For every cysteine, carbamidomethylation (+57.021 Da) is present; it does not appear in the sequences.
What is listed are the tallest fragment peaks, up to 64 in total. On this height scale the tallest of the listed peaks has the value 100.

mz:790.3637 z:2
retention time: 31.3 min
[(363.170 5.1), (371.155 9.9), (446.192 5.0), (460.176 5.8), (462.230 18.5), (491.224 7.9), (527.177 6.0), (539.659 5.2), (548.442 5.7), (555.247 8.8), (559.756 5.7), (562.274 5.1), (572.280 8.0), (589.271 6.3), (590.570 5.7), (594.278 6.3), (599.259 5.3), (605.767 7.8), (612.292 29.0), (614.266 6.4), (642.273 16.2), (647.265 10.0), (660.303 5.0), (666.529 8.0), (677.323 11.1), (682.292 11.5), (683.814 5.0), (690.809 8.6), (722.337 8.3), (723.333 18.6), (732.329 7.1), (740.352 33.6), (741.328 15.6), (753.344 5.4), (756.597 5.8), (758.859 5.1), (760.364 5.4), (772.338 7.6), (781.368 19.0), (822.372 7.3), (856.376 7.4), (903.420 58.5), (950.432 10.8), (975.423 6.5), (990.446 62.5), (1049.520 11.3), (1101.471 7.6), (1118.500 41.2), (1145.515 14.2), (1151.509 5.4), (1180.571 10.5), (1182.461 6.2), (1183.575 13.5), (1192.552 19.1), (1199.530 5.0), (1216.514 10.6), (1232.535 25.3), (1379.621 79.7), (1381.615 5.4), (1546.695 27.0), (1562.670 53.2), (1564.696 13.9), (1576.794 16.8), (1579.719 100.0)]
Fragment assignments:
| m/z | ion |
|---|---|
| 612.292 | y5+ |
| 740.352 | y6+ +Q |
| 903.420 | y7+ +Y |
| 990.446 | y8+ +S |
| 1118.500 | y9+ +Q |
| 559.756 | y9++ |
| 1232.535 | y10+ +N |
| 1379.621 | y11+ +F |
| 462.230 | b4+ |
| 677.323 | b6+ +QS |
| 594.278 | y5-H2O+ |
| 722.337 | y6-H2O+ |
| 723.333 | y6-NH3+ |
| 1101.471 | y9-NH3+ |
| 732.329 | y12-NH3++ |
| 572.280 | b5-H2O+ |
| 660.303 | b6-NH3+ |
| 822.372 | b7-H2O+ |
| 950.432 | b8-H2O+ |
| 1151.509 | b10-H2O+ |
| 781.368 | p-H2O++ |
| 1579.719 | p+ |
| 491.224 | TFNQ internal |
Candidates, best first:
1. VTFNQSYQSNTYK: secure
PTMs: none
Monoisotopic mass: 1578.7314 Da
Precursor mass error: -11.8 ppm
Explained intensity: 58%
Bond coverage: 7 of 12
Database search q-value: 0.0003
Observed mass: 1578.713 Da

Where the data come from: Digestion was done with trypsin. The experiment used timsTOF Pro as its mass spectrometer.